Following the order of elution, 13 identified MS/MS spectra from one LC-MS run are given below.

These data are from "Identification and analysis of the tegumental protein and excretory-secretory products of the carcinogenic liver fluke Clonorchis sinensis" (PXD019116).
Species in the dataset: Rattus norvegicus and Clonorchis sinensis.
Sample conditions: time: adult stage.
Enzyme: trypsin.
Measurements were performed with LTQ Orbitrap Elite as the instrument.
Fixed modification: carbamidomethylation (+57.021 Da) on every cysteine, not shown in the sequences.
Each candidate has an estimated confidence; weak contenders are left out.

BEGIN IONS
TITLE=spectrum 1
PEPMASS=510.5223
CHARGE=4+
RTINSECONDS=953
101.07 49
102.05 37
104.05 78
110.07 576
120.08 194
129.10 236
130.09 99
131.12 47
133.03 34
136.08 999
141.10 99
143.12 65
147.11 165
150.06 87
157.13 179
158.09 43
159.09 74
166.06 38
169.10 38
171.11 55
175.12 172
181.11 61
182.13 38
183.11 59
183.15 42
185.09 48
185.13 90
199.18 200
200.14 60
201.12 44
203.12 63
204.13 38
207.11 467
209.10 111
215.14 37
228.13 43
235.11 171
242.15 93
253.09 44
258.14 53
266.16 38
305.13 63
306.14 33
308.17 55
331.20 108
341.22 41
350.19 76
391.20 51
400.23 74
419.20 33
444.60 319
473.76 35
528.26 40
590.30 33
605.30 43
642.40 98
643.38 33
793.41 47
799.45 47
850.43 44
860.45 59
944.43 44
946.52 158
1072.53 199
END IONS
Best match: AYALIQVAHPDDREALEK
Confidence: 90%
Formula: C90H143N25O29
Backbone bonds with an ion: 6 of 17
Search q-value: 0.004
What each peak is:
| m/z | ion |
|---|---|
| 101.07 | imm. Q |
| 102.05 | imm. E |
| 110.07 | imm. H |
| 129.10 | y1-H2O+ |
| 130.09 | y1-NH3+ |
| 136.08 | imm. Y |
| 143.12 | int. VA-CO |
| 147.11 | y1+ |
| 157.13 | int. AL-CO |
| 171.11 | int. VA |
| 181.11 | int. AH-CO |
| 185.13 | int. AL |
| 200.14 | int. QV-CO |
| 207.11 | a2+ |
| 209.10 | int. AH |
| 228.13 | int. QV |
| 235.11 | b2+ |
| 242.15 | int. IQ |
| 258.14 | y2-H2O+ |
| 306.14 | b3+ |
| 308.17 | int. VAH |
| 341.22 | int. IQV |
| 528.26 | y9-NH3++ |
| 605.30 | y10++ |
| 860.45 | y7+ |
| 1072.53 | y9+ |

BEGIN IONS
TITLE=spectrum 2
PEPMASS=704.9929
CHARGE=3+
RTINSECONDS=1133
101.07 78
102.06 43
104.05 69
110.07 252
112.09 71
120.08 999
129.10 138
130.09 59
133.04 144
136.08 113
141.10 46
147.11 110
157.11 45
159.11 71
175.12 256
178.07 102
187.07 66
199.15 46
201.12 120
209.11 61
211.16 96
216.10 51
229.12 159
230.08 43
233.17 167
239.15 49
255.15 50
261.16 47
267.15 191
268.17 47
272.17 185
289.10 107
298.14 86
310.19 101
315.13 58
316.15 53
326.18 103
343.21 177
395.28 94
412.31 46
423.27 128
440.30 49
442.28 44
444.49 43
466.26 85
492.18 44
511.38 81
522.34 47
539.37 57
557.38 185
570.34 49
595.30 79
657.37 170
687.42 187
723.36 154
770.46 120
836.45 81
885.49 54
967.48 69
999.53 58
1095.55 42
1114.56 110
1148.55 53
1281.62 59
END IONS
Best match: IDSVCQEGEQMIQEGHPR
Confidence: 99%
Formula: C85H137N27O32S2
Backbone bonds with an ion: 11 of 17
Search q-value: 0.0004
What each peak is:
| m/z | ion |
|---|---|
| 101.07 | imm. Q |
| 102.06 | imm. E |
| 104.05 | imm. M |
| 110.07 | imm. H |
| 112.09 | imm. R-NH3 |
| 133.04 | imm. C(cam) |
| 157.11 | y1-H2O+ |
| 175.12 | y1+ |
| 201.12 | a2+ |
| 229.12 | b2+ |
| 255.15 | y2-NH3+ |
| 272.17 | y2+ |
| 298.14 | b3-H2O+ |
| 315.13 | int. QEG |
| 316.15 | b3+ |
| 466.26 | y4+ |
| 595.30 | y5+ |
| 723.36 | y6+ |
| 836.45 | y7+ |
| 967.48 | y8+ |
| 1095.55 | y9+ |
| 1281.62 | y11+ |
Probably co-isolated: FFDNDISQVPAR, 2+, precursor 704.86. Ions: y3+ 343.21, y4+ 442.28, y5+ 570.34, y6+ 657.37, y7+ 770.46, y9+ 999.53, y10+ 1114.56

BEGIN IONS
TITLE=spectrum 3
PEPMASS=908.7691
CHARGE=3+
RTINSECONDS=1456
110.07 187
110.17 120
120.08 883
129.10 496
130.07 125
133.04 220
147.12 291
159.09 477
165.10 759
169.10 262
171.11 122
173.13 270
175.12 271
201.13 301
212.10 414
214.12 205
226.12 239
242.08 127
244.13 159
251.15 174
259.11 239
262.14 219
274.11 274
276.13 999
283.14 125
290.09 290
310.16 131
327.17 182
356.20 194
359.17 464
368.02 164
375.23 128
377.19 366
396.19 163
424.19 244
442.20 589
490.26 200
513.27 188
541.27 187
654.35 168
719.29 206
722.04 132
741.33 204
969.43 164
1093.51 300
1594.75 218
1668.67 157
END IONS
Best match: FQTVNPATGDVICEVSSGDKEDIDK
Confidence: 90%
Formula: C114H182N30O45S
Backbone bonds with an ion: 9 of 24
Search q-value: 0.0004
Source protein: Aldehyde dehydrogenase, mitochondrial (CSKR_101260, A0A8T1LUY3)
Residues: 70-94
What each peak is:
| m/z | ion |
|---|---|
| 120.08 | imm. F |
| 129.10 | y1-H2O+ |
| 133.04 | imm. C(cam) |
| 147.12 | y1+ |
| 244.13 | y2-H2O+ |
| 259.11 | b2-NH3+ |
| 262.14 | y2+ |
| 274.11 | int. TGD |
| 276.13 | b2+ |
| 283.14 | int. NPA |
| 327.17 | int. PATG |
| 359.17 | b3-H2O+ |
| 375.23 | y3+ |
| 377.19 | b3+ |
| 490.26 | y4+ |
| 541.27 | int. PATGDV |
| 741.33 | y13++ |
| 1093.51 | y10+ |
| 1594.75 | y14+ |

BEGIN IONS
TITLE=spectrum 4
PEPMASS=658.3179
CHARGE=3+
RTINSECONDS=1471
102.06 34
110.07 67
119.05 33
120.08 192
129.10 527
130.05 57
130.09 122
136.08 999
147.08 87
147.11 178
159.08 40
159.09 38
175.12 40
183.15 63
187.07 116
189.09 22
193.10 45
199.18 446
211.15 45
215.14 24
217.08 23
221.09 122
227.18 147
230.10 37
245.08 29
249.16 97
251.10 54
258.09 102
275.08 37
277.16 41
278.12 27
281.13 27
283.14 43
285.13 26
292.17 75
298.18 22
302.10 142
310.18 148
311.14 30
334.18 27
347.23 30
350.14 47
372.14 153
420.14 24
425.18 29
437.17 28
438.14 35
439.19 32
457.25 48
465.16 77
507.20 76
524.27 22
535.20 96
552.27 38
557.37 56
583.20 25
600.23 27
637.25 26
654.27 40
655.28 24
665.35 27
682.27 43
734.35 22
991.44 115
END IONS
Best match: ILYGEDYKPCNYFYK
Confidence: 90%
Formula: C94H129N19O26S
Backbone bonds with an ion: 6 of 14
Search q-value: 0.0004
Source protein: Cytochrome c oxidase subunit 6B (CSKR_105146, A0A3R7CUP2)
Residues: 58-72
What each peak is:
| m/z | ion |
|---|---|
| 102.06 | imm. E |
| 120.08 | imm. F |
| 129.10 | y1-H2O+ |
| 130.09 | y1-NH3+ |
| 136.08 | imm. Y |
| 147.08 | y2-NH3++ |
| 147.11 | y1+ |
| 159.08 | int. GE-CO |
| 187.07 | int. GE |
| 193.10 | int. YG-CO |
| 199.18 | a2+ |
| 217.08 | int. ED-CO |
| 221.09 | int. YG |
| 227.18 | b2+ |
| 230.10 | int. PC-CO |
| 245.08 | int. ED |
| 249.16 | int. LY-CO |
| 258.09 | int. PC |
| 275.08 | int. CN |
| 277.16 | int. LY |
| 278.12 | int. NY |
| 283.14 | int. YF-CO |
| 292.17 | y2-H2O+ |
| 302.10 | int. GED |
| 310.18 | y2+ |
| 311.14 | int. YF |
| 334.18 | int. LYG |
| 350.14 | int. YGE |
| 372.14 | int. PCN |
| 425.18 | int. NYF |
| 438.14 | int. CNY |
| 439.19 | y6-NH3++ |
| 457.25 | y3+ |
| 465.16 | int. YGED |
| 535.20 | int. PCNY |
| 682.27 | int. PCNYF |
| 734.35 | y5+ |
| 991.44 | y7+ |

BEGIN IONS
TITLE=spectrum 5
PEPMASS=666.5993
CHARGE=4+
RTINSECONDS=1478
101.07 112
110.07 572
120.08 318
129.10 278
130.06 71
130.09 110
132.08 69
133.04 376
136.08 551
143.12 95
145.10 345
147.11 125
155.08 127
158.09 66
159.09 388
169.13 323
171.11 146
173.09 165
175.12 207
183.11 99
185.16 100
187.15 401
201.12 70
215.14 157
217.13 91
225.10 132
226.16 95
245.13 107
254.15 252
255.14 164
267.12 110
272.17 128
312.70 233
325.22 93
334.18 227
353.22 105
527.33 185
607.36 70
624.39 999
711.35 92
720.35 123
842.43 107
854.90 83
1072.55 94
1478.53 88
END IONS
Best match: TATADKLELEHTEPFCPVPGVVPR
Confidence: 90%
Formula: C118H187N31O37S
Backbone bonds with an ion: 8 of 23
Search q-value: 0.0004
Source protein: Carnitine O-acetyltransferase mitochondrial (CSKR_100337, A0A419PDQ2)
Residues: 25-48
What each peak is:
| m/z | ion |
|---|---|
| 110.07 | imm. H |
| 120.08 | imm. F |
| 133.04 | imm. C(cam) |
| 145.10 | a2+ |
| 155.08 | b2-H2O+ |
| 158.09 | y1-NH3+ |
| 173.09 | b2+ |
| 175.12 | y1+ |
| 217.13 | int. PF-CO |
| 245.13 | int. PF |
| 254.15 | int. VPG |
| 255.14 | y2-NH3+ |
| 272.17 | y2+ |
| 312.70 | y6++ |
| 353.22 | int. VPGV |
| 527.33 | y5+ |
| 607.36 | y6-NH3+ |
| 624.39 | y6+ |
| 711.35 | b13-H2O++ |
| 720.35 | b13++ |
| 842.43 | b15++ |
| 1072.55 | b10+ |

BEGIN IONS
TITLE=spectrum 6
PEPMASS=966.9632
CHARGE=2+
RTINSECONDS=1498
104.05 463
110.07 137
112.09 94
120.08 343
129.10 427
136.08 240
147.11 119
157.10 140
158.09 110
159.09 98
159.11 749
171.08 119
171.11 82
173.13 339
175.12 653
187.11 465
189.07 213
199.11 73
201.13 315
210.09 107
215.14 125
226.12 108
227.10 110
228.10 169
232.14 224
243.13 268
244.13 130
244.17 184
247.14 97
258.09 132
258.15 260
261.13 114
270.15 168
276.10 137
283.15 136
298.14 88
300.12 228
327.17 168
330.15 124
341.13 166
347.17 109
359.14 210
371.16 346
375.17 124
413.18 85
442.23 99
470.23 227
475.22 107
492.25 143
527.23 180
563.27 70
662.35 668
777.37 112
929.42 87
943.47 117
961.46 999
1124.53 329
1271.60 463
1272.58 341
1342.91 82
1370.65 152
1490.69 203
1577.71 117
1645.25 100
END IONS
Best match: SVMGSTVFYPSDAVSTER
Confidence: 98%
Formula: C83H129N21O30S
Backbone bonds with an ion: 9 of 17
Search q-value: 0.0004
What each peak is:
| m/z | ion |
|---|---|
| 104.05 | imm. M |
| 112.09 | imm. R-NH3 |
| 120.08 | imm. F |
| 136.08 | imm. Y |
| 158.09 | y1-NH3+ |
| 159.11 | a2+ |
| 171.11 | int. AV |
| 173.13 | int. TV-CO |
| 175.12 | y1+ |
| 187.11 | b2+ |
| 189.07 | int. MG |
| 201.13 | int. TV |
| 247.14 | int. VF |
| 258.09 | int. MGS-H2O |
| 258.15 | int. AVS |
| 261.13 | int. YP |
| 276.10 | int. MGS |
| 300.12 | int. PSD |
| 347.17 | a4+ |
| 371.16 | int. PSDA |
| 375.17 | b4+ |
| 470.23 | int. PSDAV |
| 475.22 | y4-NH3+ |
| 492.25 | y4+ |
| 662.35 | y6+ |
| 777.37 | y7+ |
| 961.46 | y9+ |
| 1124.53 | y10+ |
| 1271.60 | y11+ |

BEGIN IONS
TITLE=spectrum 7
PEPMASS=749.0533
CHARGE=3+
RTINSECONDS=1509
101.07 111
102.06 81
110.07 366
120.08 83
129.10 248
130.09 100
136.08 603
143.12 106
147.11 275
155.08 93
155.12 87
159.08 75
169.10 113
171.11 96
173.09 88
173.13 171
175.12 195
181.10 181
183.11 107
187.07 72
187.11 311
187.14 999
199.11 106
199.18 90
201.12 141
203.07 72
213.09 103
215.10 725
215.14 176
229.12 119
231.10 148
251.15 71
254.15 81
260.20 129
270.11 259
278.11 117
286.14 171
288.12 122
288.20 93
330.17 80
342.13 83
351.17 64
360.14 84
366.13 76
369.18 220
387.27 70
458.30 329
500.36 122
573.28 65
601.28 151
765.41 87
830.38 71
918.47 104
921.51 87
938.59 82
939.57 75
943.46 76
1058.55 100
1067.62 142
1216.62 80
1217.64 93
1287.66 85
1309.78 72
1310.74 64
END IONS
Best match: VDATVETELASAHGVSGYPTLK
Confidence: 90%
Formula: C98H157N25O35
Backbone bonds with an ion: 10 of 21
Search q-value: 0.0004
What each peak is:
| m/z | ion |
|---|---|
| 102.06 | imm. E |
| 110.07 | imm. H |
| 129.10 | y1-H2O+ |
| 130.09 | y1-NH3+ |
| 136.08 | imm. Y |
| 147.11 | y1+ |
| 187.11 | a2+ |
| 215.10 | b2+ |
| 260.20 | y2+ |
| 270.11 | int. DAT-H2O |
| 286.14 | b3+ |
| 288.12 | int. DAT |
| 330.17 | int. TVE |
| 342.13 | int. ETE-H2O |
| 360.14 | int. ETE |
| 369.18 | b4-H2O+ |
| 458.30 | y4+ |
| 765.41 | y7+ |
| 921.51 | y9+ |
| 1058.55 | y10+ |
| 1216.62 | y12+ |
| 1287.66 | y13+ |

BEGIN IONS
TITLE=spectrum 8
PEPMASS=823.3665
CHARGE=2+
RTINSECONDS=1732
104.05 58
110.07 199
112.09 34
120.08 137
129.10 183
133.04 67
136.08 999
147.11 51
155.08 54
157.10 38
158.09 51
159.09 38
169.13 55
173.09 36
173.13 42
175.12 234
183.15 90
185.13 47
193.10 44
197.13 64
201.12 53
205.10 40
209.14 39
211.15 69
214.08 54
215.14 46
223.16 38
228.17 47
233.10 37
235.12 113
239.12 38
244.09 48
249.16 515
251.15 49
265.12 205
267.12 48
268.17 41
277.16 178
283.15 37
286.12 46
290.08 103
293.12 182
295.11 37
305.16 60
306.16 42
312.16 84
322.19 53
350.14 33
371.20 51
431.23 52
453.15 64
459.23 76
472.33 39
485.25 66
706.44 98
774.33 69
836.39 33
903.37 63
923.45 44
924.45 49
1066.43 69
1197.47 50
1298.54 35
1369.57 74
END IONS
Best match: YIATMYECEYFR
Confidence: 99%
Formula: C75H104N16O22S2
Backbone bonds with an ion: 9 of 11
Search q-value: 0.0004
Source protein: Chloride intracellular channel exc-4 (CLF_104559, H2KQR6)
Residues: 213-224
What each peak is:
| m/z | ion |
|---|---|
| 104.05 | imm. M |
| 112.09 | imm. R-NH3 |
| 120.08 | imm. F |
| 133.04 | imm. C(cam) |
| 136.08 | imm. Y |
| 155.08 | int. AT-H2O |
| 158.09 | y1-NH3+ |
| 173.09 | int. AT |
| 175.12 | y1+ |
| 185.13 | int. IA |
| 205.10 | int. TM-CO |
| 233.10 | int. TM |
| 249.16 | a2+ |
| 265.12 | int. YE-CO |
| 267.12 | int. MY-CO |
| 277.16 | b2+ |
| 290.08 | int. EC |
| 293.12 | int. YE |
| 295.11 | int. MY |
| 305.16 | y2-NH3+ |
| 322.19 | y2+ |
| 431.23 | b4-H2O+ |
| 453.15 | int. YEC |
| 485.25 | y3+ |
| 774.33 | y5+ |
| 903.37 | y6+ |
| 1066.43 | y7+ |
| 1197.47 | y8+ |
| 1298.54 | y9+ |
| 1369.57 | y10+ |

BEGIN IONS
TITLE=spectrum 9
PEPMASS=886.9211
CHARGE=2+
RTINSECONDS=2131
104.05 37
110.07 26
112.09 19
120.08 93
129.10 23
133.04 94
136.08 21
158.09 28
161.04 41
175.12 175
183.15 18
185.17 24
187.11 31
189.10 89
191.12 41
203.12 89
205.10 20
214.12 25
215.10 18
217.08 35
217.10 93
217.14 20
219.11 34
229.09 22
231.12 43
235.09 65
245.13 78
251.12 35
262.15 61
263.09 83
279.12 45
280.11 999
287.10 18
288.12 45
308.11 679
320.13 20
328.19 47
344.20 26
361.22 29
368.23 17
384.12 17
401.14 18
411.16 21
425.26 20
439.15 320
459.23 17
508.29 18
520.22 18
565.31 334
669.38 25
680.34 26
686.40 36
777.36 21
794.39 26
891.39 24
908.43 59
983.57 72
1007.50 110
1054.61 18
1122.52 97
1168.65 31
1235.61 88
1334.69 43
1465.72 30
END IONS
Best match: CFMVLDVNNDGFVSR
Confidence: 99%
Formula: C76H117N21O24S2
Backbone bonds with an ion: 13 of 14
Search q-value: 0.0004
Source protein: Tegument antigen (CSKR_100328, A0A8T1MJ17)
Residues: 17-31
What each peak is:
| m/z | ion |
|---|---|
| 104.05 | imm. M |
| 112.09 | imm. R-NH3 |
| 120.08 | imm. F |
| 133.04 | a1+ |
| 158.09 | y1-NH3+ |
| 175.12 | y1+ |
| 187.11 | int. VS |
| 203.12 | int. MV-CO |
| 205.10 | int. GF |
| 214.12 | int. VN |
| 215.10 | int. DV |
| 229.09 | int. NN |
| 231.12 | int. MV |
| 245.13 | y2-NH3+ |
| 251.12 | int. FM-CO |
| 262.15 | y2+ |
| 279.12 | int. FM |
| 280.11 | a2+ |
| 287.10 | int. NDG |
| 308.11 | b2+ |
| 320.13 | int. DGF |
| 328.19 | int. VLD |
| 344.20 | y3-NH3+ |
| 361.22 | y3+ |
| 401.14 | int. NNDG |
| 411.16 | a3+ |
| 439.15 | b3+ |
| 459.23 | int. MVLD |
| 508.29 | y4+ |
| 565.31 | y5+ |
| 680.34 | y6+ |
| 777.36 | y7-NH3+ |
| 794.39 | y7+ |
| 891.39 | y8-NH3+ |
| 908.43 | y8+ |
| 1007.50 | y9+ |
| 1122.52 | y10+ |
| 1235.61 | y11+ |
| 1334.69 | y12+ |
| 1465.72 | y13+ |

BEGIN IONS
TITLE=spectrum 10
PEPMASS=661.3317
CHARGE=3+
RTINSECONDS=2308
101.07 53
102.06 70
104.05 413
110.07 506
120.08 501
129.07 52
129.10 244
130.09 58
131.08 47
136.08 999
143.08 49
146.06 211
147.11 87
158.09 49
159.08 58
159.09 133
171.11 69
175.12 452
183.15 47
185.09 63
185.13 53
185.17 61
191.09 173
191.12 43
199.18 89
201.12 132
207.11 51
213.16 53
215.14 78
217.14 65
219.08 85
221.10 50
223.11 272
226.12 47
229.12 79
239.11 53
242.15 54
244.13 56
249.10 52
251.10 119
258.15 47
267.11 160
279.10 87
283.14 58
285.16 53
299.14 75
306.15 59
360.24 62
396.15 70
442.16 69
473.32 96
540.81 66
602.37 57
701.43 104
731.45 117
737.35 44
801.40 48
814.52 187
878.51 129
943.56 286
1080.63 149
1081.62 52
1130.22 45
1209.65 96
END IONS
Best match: MSYYDIEHEIVELGKR
Confidence: 99%
Formula: C88H136N22O28S
Backbone bonds with an ion: 9 of 15
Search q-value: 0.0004
What each peak is:
| m/z | ion |
|---|---|
| 102.06 | imm. E |
| 104.05 | imm. M |
| 110.07 | imm. H |
| 136.08 | imm. Y |
| 158.09 | y1-NH3+ |
| 171.11 | int. LG |
| 175.12 | y1+ |
| 185.17 | int. IV-CO |
| 191.09 | a2+ |
| 201.12 | int. DI-CO |
| 213.16 | int. IV |
| 219.08 | b2+ |
| 223.11 | int. SY-CO |
| 229.12 | int. DI |
| 239.11 | int. EH-CO |
| 249.10 | int. EH-H2O |
| 251.10 | int. SY |
| 267.11 | int. EH |
| 279.10 | int. YD |
| 360.24 | y3+ |
| 396.15 | int. EHE |
| 442.16 | int. YYD |
| 473.32 | y4+ |
| 540.81 | y9++ |
| 602.37 | y5+ |
| 701.43 | y6+ |
| 814.52 | y7+ |
| 943.56 | y8+ |
| 1080.63 | y9+ |

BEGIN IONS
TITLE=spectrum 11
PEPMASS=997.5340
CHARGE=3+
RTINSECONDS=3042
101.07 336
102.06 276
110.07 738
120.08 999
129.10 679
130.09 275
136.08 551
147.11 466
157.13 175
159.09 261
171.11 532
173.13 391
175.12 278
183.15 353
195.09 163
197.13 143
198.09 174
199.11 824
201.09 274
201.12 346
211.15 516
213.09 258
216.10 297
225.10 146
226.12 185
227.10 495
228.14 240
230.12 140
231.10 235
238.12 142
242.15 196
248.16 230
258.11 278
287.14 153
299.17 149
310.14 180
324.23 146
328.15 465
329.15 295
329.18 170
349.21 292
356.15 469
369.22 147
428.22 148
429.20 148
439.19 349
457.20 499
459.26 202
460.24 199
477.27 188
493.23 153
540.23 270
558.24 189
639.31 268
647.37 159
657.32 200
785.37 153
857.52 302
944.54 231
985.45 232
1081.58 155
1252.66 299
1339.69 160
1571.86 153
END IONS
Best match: TPEETVQEAINTAIQIGNHSPIAVQTTK
Confidence: 99%
Formula: C128H212N36O46
Backbone bonds with an ion: 15 of 27
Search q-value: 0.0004
What each peak is:
| m/z | ion |
|---|---|
| 101.07 | imm. Q |
| 102.06 | imm. E |
| 110.07 | imm. H |
| 129.10 | y1-H2O+ |
| 130.09 | y1-NH3+ |
| 147.11 | y1+ |
| 171.11 | a2+ |
| 173.13 | int. TV-CO |
| 183.15 | int. PI-CO |
| 198.09 | int. NT-H2O |
| 199.11 | b2+ |
| 201.09 | int. EA |
| 201.12 | int. TV |
| 211.15 | int. PI |
| 213.09 | int. ET-H2O |
| 216.10 | int. NT |
| 225.10 | int. HS |
| 227.10 | int. PE |
| 228.14 | int. VQ |
| 230.12 | int. QT |
| 231.10 | int. ET |
| 242.15 | int. IQ |
| 248.16 | y2+ |
| 258.11 | int. QE |
| 287.14 | int. NTA |
| 299.17 | int. AIN |
| 310.14 | b3-H2O+ |
| 328.15 | b3+ |
| 329.15 | int. QEA |
| 329.18 | int. TVQ |
| 349.21 | y3+ |
| 356.15 | int. PEE |
| 369.22 | int. SPIA |
| 428.22 | int. VQEA |
| 429.20 | a4+ |
| 439.19 | b4-H2O+ |
| 457.20 | b4+ |
| 459.26 | y4-H2O+ |
| 460.24 | y4-NH3+ |
| 477.27 | y4+ |
| 540.23 | b5-H2O+ |
| 558.24 | b5+ |
| 639.31 | b6-H2O+ |
| 647.37 | y6+ |
| 657.32 | b6+ |
| 785.37 | b7+ |
| 857.52 | y8+ |
| 944.54 | y9+ |
| 985.45 | b9+ |
| 1252.66 | y12+ |

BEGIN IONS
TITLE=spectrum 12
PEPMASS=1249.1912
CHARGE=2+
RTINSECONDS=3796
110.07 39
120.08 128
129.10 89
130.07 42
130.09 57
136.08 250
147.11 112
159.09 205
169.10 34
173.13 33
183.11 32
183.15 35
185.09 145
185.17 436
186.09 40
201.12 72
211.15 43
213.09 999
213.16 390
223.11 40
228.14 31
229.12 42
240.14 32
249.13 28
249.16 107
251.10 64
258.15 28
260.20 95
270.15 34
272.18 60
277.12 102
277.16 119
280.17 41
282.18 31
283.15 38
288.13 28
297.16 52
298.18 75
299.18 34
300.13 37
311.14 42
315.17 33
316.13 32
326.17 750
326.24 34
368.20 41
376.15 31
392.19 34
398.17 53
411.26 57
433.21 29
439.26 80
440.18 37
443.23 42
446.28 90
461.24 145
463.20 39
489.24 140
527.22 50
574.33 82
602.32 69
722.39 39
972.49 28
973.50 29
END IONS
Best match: LVIPDLYLNAGGVTVSYFEWLK
Confidence: 90%
Formula: C121H181N25O32
Backbone bonds with an ion: 7 of 21
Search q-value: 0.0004
What each peak is:
| m/z | ion |
|---|---|
| 120.08 | imm. F |
| 129.10 | y1-H2O+ |
| 130.09 | y1-NH3+ |
| 136.08 | imm. Y |
| 147.11 | y1+ |
| 159.09 | imm. W |
| 185.17 | a2+ |
| 186.09 | int. AGG |
| 213.16 | b2+ |
| 240.14 | int. GVT-H2O |
| 258.15 | int. GVT |
| 260.20 | y2+ |
| 299.18 | int. LNA |
| 300.13 | int. NAGG |
| 315.17 | int. GGVT |
| 326.17 | int. IPD |
| 326.24 | b3+ |
| 392.19 | int. DLY |
| 398.17 | int. SYF |
| 439.26 | int. IPDL |
| 440.18 | int. YFE |
| 446.28 | y3+ |
| 489.24 | int. PDLY |
| 527.22 | int. SYFE |
| 602.32 | int. PDLYL |
| 722.39 | y5+ |
| 972.49 | y7+ |
| 973.50 | y7+ 13C |

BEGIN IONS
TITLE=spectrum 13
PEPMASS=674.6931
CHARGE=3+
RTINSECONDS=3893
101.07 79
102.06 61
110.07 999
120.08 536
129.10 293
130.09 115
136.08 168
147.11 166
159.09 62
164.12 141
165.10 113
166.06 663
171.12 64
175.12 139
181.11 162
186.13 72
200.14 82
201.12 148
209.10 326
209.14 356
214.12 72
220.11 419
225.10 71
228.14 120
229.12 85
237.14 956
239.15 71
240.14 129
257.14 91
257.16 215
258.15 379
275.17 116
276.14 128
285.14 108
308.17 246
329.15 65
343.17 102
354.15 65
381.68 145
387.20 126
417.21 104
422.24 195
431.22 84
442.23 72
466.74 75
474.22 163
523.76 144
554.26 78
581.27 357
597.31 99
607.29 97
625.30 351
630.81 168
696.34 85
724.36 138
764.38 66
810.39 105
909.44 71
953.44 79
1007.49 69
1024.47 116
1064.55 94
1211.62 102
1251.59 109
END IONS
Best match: VHASLTDHANVDLNIFQK
Confidence: 99%
Formula: C89H140N26O28
Backbone bonds with an ion: 10 of 17
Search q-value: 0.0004
Source protein: Voltage-dependent anion channel protein 2 (CLF_102045, H2KPI5)
Residues: 180-197
What each peak is:
| m/z | ion |
|---|---|
| 101.07 | imm. Q |
| 110.07 | imm. H |
| 120.08 | imm. F |
| 129.10 | y1-H2O+ |
| 130.09 | y1-NH3+ |
| 147.11 | y1+ |
| 181.11 | int. HA-CO |
| 186.13 | int. NV-CO |
| 200.14 | int. LN-CO |
| 201.12 | int. SL |
| 209.10 | int. HA |
| 209.14 | a2+ |
| 214.12 | int. NV |
| 228.14 | int. LN |
| 229.12 | int. DL |
| 237.14 | b2+ |
| 257.16 | y2-H2O+ |
| 258.15 | y2-NH3+ |
| 275.17 | y2+ |
| 276.14 | int. FQ |
| 308.17 | b3+ |
| 329.15 | int. NVD |
| 422.24 | y3+ |
| 431.22 | b8++ |
| 442.23 | int. NVDL |
| 466.74 | b9++ |
| 523.76 | b10++ |
| 630.81 | b12++ |
| 724.36 | b7+ |